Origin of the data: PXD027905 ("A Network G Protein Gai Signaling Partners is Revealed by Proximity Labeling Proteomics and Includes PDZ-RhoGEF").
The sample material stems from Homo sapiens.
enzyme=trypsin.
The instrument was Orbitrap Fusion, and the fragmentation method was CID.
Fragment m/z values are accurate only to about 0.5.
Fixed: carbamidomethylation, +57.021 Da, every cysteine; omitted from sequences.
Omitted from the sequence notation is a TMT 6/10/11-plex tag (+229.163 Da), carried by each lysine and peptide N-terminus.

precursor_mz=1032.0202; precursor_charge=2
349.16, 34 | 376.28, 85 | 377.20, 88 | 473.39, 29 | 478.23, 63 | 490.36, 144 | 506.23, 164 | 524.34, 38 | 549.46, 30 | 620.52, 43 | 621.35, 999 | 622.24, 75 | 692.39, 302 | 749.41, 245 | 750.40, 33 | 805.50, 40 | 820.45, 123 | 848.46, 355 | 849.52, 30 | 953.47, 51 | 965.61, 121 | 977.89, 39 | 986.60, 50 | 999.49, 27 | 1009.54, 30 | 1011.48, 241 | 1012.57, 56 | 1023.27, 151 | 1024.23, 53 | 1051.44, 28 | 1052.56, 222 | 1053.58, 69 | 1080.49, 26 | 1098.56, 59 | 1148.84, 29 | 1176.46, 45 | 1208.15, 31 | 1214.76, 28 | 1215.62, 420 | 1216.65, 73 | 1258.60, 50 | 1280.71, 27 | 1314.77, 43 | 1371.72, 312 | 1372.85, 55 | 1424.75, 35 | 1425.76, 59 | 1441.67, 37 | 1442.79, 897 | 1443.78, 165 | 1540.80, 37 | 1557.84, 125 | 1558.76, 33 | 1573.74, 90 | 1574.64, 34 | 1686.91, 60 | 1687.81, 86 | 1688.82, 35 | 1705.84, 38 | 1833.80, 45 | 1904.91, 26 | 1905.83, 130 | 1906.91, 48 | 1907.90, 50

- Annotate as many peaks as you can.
  376.28 y1 +K, 490.36 y2 +N, 805.50 y5 +IAM, 965.61 y6 +C, 1052.56 y7 +S, 1215.62 y8 +Y, 1314.77 y9 +V, 1371.72 y10 +G, 1442.79 y11 +A, 1557.84 y12 +D, 1686.91 y13 +E, 377.20 b1 +F, 506.23 b2 +E, 749.41 b5 +DAG, 848.46 b6 +V, 1011.48 b7 +Y, 1098.56 b8 +S, 1258.60 b9 +C, 1573.74 b12 +IAM, 1687.81 b13 +N, 473.39 y2-NH3, 1425.76 y11-NH3, 1540.80 y12-NH3, 1080.49 b8-H2O, 349.16 a1, 478.23 a2, 820.45 a6, 621.35 y3 or b3, 692.39 y4 or b4, 1023.27 precursor-H2O^2+, 750.40 b5 isotope, 849.52 b6 isotope, 1012.57 b7 isotope, 1053.58 y7 isotope, 1216.65 y8 isotope, 1372.85 y10 isotope, 1443.78 y11 isotope, 1558.76 y12 isotope, 1574.64 b12 isotope, 1688.82 b13 isotope

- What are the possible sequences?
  {"FEDAGVYSCIAMNK": 0.99}

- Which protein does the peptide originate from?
  Amphoterin-induced protein 2 (AMIGO2, Q86SJ2), residues 355 to 368.

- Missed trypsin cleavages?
  None present.

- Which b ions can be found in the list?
  b1, b2, b5, b6, b7, b8, b9, b12 and b13.

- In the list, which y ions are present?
  y1, y2, y5, y6, y7, y8, y9, y10, y11, y12 and y13.